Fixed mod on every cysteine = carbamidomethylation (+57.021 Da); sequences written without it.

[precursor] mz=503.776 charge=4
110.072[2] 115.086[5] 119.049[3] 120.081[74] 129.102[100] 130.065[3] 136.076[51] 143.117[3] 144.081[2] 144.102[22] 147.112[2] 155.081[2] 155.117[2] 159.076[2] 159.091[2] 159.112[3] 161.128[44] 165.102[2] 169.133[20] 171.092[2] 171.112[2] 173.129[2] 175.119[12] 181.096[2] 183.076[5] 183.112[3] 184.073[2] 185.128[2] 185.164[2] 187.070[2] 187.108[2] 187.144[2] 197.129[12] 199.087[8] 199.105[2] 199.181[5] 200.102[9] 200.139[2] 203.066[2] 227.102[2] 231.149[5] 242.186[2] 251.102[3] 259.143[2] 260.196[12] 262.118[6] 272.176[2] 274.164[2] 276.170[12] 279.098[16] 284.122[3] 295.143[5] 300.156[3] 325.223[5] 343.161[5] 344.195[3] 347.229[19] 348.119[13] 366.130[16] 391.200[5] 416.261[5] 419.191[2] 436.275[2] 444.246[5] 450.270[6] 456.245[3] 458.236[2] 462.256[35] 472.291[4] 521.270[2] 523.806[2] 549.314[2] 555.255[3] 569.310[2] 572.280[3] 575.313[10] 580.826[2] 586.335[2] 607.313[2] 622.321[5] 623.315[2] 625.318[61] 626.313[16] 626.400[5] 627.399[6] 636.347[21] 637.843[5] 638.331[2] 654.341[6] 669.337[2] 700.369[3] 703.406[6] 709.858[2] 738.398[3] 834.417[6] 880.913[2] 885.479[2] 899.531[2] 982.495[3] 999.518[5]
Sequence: none found

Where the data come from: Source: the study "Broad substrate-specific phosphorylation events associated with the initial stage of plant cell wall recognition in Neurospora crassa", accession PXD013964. Source organism: Neurospora crassa. Sample conditions: strain: FGSC 2489; genotype: wild type; medium: Vogel's salts, pre-grown on 2% sucrose; treatment: glucomannodextrins; dose: 2 mM; time: 2 minute. The digestion used trypsin. MS instrument: Q Exactive.